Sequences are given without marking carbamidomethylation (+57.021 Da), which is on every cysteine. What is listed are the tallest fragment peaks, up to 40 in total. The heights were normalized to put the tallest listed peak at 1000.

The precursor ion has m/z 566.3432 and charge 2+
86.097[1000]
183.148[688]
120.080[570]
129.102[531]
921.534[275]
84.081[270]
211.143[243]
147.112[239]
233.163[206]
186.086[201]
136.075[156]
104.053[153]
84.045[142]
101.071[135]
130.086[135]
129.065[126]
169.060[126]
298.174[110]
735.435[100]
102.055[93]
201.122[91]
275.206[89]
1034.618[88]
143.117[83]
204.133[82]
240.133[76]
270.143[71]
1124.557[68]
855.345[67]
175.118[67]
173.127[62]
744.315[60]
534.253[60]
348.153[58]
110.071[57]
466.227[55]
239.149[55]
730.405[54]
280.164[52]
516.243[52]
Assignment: PLSVFEALKK [tentative]; else PLSVFEAIKK [tentative]
Observed mass: 1130.672 Da
Marked peaks, taking the likeliest candidate: 84.045 (immonium E-18), 84.081 (immonium K-17), 86.097 (immonium L/I), 102.055 (immonium E), 120.080 (immonium F), 129.102 (y1-18), 130.086 (y1-17), 147.112 (y1), 173.127 (internal-LS-28), 183.148 (a2), 201.122 (internal-LS), 211.143 (b2), 275.206 (y2), 280.164 (b3-18), 298.174 (b3), 348.153 (internal-FEA), 735.435 (y6), 921.534 (y8), 1034.618 (y9)

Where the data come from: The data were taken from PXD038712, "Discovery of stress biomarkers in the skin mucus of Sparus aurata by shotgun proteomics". Species: Sparus aurata. Recorded for this sample: material: skin mucus; treatment: hypoxia. Protease for the digest: trypsin. Instrument of acquisition: Q Exactive.